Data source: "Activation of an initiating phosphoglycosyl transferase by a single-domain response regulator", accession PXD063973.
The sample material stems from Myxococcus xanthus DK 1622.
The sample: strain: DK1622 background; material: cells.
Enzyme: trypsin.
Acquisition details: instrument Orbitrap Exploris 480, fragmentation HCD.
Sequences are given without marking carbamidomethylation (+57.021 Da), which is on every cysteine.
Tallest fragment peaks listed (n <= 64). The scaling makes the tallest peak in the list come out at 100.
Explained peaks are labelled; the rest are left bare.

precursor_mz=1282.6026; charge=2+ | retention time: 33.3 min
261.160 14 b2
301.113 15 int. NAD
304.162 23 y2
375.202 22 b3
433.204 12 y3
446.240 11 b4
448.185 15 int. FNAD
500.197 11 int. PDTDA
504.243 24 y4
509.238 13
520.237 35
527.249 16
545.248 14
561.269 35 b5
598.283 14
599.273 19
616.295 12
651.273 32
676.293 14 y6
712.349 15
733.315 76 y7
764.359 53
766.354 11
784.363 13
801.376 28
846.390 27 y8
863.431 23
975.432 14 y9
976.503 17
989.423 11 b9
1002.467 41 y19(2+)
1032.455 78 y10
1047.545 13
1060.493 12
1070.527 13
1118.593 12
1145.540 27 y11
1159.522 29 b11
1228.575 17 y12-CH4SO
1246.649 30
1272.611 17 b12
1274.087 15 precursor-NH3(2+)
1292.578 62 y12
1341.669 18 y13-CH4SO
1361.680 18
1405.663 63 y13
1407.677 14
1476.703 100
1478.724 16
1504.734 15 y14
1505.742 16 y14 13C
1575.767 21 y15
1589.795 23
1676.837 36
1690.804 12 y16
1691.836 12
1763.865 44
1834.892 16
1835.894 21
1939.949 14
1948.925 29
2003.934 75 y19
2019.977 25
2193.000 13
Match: LFNADPDTDAVIM[+15.9949]IGEIGGDAEER, probability 90%
Molecular formula: C108H170N28O42S | Calculated mass: 2563.1748 Da | Error: +6.2 ppm | Backbone bonds with an ion: 18 of 23 | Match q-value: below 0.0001 | Protein match: Succinate--CoA ligase [ADP-forming] subunit alpha (sucD, Q1D6I8) | Precursor neutral mass: 2563.191 Da | Order not shown by the fragments: L1-F2, P6-T8, G19-D20, E23-R24